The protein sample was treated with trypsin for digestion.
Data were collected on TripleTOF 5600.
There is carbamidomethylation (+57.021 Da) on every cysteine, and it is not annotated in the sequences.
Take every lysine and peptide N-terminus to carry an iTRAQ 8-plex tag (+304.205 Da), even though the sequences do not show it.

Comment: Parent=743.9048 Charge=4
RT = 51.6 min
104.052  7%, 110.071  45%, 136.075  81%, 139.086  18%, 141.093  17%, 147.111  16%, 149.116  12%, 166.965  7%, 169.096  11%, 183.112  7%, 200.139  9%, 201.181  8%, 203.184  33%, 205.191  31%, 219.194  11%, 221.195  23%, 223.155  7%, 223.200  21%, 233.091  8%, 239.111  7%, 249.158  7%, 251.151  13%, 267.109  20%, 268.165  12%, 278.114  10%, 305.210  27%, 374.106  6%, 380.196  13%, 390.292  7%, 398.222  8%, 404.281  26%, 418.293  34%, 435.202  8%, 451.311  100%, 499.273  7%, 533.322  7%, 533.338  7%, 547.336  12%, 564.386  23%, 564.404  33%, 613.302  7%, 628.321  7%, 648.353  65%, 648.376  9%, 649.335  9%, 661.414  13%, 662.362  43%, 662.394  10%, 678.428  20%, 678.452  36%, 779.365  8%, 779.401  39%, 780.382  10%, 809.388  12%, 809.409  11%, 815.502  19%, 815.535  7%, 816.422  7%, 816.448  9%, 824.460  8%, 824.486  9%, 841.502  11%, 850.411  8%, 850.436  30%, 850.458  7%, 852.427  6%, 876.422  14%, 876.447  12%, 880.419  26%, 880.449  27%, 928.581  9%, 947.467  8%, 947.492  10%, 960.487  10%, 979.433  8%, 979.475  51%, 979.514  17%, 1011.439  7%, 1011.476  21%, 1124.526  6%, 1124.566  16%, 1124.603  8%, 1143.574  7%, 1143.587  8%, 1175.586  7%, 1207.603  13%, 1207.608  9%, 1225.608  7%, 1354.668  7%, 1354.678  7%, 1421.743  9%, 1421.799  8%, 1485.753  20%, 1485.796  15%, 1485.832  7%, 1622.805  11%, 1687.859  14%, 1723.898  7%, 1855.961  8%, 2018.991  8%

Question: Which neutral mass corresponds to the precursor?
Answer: Mass (neutral) 2971.590 Da, computed as (m/z − 1.00728) × 4.

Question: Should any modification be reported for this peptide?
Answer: Yes, modified as follows: oxidation on M4.

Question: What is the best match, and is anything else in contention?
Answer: IEDM(+15.99)AMLTFLHEPAVLYNLK
Chance of being right: 0.98

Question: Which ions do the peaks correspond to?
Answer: 104.052 -> imm M | 110.071 -> imm H | 136.075 -> imm Y | 268.165 -> internal PAV | 305.210 -> tag ion | 418.293 -> b1 | 451.311 -> y1 | 547.336 -> b2 | 564.404 -> y2 | 661.414 -> y3-NH3 | 662.362 -> b3 | 678.452 -> y3 | 809.409 -> b4 | 824.486 -> y4-NH3 | 841.502 -> y4 | 876.447 -> b12²⁺ | 880.449 -> b5 | 960.487 -> b14²⁺ | 1011.476 -> b6 | 1124.566 -> b7 | 1207.603 -> b8-H2O | 1225.608 -> b8 | 1354.668 -> b9-H2O | 1485.753 -> b10 | 1622.805 -> b11 | 1687.859 -> b12-CH4SO | 1855.961 -> b14-CH4SO | 2018.991 -> b15

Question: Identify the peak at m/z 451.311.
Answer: The m/z 451.311 peak is y1, meaning the last residue (K), charge 1+.

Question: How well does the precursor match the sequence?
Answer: Theory gives m/z 743.9076; the error is then -3.7 ppm.